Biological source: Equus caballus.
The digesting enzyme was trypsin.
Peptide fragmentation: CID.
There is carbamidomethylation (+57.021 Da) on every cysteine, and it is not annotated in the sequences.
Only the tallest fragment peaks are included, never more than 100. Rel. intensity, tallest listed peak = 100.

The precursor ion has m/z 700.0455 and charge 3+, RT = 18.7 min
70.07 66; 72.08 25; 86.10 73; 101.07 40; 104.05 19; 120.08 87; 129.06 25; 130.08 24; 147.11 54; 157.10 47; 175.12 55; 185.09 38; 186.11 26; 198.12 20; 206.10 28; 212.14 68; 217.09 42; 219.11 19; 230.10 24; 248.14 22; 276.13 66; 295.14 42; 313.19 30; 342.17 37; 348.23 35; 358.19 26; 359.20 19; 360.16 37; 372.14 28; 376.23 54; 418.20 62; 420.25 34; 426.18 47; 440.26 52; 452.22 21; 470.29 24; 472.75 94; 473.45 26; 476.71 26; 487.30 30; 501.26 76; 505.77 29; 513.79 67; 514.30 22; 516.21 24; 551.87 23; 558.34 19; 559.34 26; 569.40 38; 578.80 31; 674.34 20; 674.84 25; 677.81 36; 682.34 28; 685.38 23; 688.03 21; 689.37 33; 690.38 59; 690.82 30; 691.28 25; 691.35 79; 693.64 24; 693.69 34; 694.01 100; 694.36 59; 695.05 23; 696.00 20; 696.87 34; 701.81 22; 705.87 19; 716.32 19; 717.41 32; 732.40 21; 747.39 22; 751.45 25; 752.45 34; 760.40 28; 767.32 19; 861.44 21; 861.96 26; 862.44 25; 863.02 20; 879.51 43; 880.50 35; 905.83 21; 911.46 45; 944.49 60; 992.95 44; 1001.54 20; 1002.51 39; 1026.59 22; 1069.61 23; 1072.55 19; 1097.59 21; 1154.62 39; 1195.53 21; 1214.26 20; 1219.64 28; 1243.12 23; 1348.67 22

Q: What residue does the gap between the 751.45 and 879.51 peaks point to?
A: The spacing comes out at 128.06. That corresponds to glutamine (Q), residue mass 128.06.

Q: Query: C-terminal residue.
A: Lysine, K.

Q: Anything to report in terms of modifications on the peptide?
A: No, there is none to report.

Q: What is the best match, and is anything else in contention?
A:
1) LRAEPALQFAGPSAMAPSRK, 99%

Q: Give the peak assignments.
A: {"Imm-P": 70.07, "Imm-L/I": 86.10, "Imm-M": 104.05, "Imm-F": 120.08, "y(1)-NH3": 130.08, "y(1)": 147.11, "internal FAG": 276.13, "b(7)²⁺": 376.23, "b(8)²⁺": 440.26, "y(9)²⁺": 472.75, "y(4)": 487.30, "y(10)²⁺": 501.26, "b(9)²⁺": 513.79, "y(5)": 558.34, "y(13)²⁺": 674.34, "y(13)²⁺ iso1": 674.84, "y(6)": 689.37, "parent-NH3³⁺": 694.36, "b(14)-NH3²⁺": 696.87, "b(7)": 751.45, "y(7)": 760.40, "b(8)": 879.51, "y(9)": 944.49, "y(10)": 1001.54, "b(9)": 1026.59, "a(10)": 1069.61, "y(11)": 1072.55, "b(10)": 1097.59, "b(11)": 1154.62, "y(12)": 1219.64}

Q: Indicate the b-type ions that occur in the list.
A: b7, b8, b9, b10 and b11.

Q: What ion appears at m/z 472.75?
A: Ion: y(9)²⁺. m/z: 472.75. Corresponds to the last 9 residues (PSAMAPSRK), charge 2+.

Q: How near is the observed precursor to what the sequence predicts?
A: The computed m/z is 700.0457; the error is therefore -0.3 ppm.